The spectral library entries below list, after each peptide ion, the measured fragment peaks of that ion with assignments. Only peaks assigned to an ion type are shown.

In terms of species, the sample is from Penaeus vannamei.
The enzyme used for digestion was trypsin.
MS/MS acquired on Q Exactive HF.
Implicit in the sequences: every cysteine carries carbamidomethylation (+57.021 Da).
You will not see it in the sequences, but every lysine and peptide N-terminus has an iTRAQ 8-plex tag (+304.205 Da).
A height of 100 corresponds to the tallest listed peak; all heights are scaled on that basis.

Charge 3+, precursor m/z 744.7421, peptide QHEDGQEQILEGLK
101.071 11 immonium Q
110.071 34 immonium H
300.152 6 int. LEG
305.207 26 whole tag
405.273 6 a1
407.697 7 b4 2+
433.266 25 b1
451.314 46 y1
500.240 26 b6 2+
555.755 6 b7-H2O 2+
564.392 8 y2
564.763 47 b7 2+
619.778 9 b8-H2O 2+
620.284 19 b8-NH3 2+
621.421 30 y3
628.791 100 b8 2+
685.333 8 b9 2+
685.831 8 b9 2+ iso1
699.359 10 b3
732.436 9 y4-H2O
750.463 23 y4
814.387 9 b4
863.550 21 y5
999.466 9 b6
1128.511 13 b7
1256.564 8 b8
Conf.: 99%

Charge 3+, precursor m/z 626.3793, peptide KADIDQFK
305.209 50 whole tag
369.258 29 b1 2+
451.316 72 y1
462.291 100 b3 2+
518.833 9 b4 2+
576.347 60 b5 2+
598.388 15 y2
620.372 11 parent-H2O 3+
640.378 25 b6 2+
705.391 9 b7-NH3 2+
709.424 12 y3-NH3
713.907 9 b7 2+
726.437 10 y3
841.465 8 y4
954.552 13 y5
Conf.: 99%

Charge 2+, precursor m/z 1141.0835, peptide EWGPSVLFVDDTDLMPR
157.097 2 int. PS-CO
159.091 5 immonium W
167.081 2 int. PS-H2O
175.119 9 y1
185.092 2 int. PS
255.145 17 y2-NH3
272.171 18 y2
284.160 2 int. PSV
386.184 2 y3-NH3
403.211 6 y3
406.257 8 a1
434.253 100 b1
516.296 56 y4
592.340 15 a2
620.332 27 b2
631.322 3 y5
677.354 26 b3
732.371 33 y6
830.384 2 y7-NH3
843.436 3 b5-H2O
847.398 24 y7
861.439 7 b5
932.510 5 a6
942.488 4 b6-H2O
960.506 7 b6
962.415 7 y8
1061.498 8 y9
1073.595 9 b7
1132.060 3 parent-H2O 2+
1132.570 5 parent-NH3 2+
1208.564 11 y10
1220.657 6 b8
1321.653 13 y11
1420.720 3 y12
1421.728 3 y12 iso1
1434.773 3 b10
1507.744 3 y13
1549.797 3 b11
1550.799 3 b11 iso1
1604.800 14 y14
1661.821 17 y15
1765.880 3 b13
1847.920 14 y16
Conf.: 99%

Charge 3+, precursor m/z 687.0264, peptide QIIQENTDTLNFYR
101.071 20 immonium Q
102.055 13 immonium E
136.076 47 immonium Y
175.119 44 y1
321.150 8 y2-NH3
433.268 100 b1
485.253 10 y3
518.359 13 a2
546.353 78 b2
599.282 19 y4
659.438 38 b3
712.384 13 y5
787.502 11 b4
813.430 37 y6
928.452 22 y7
1029.507 12 y8
1143.555 9 y9
Conf.: 99%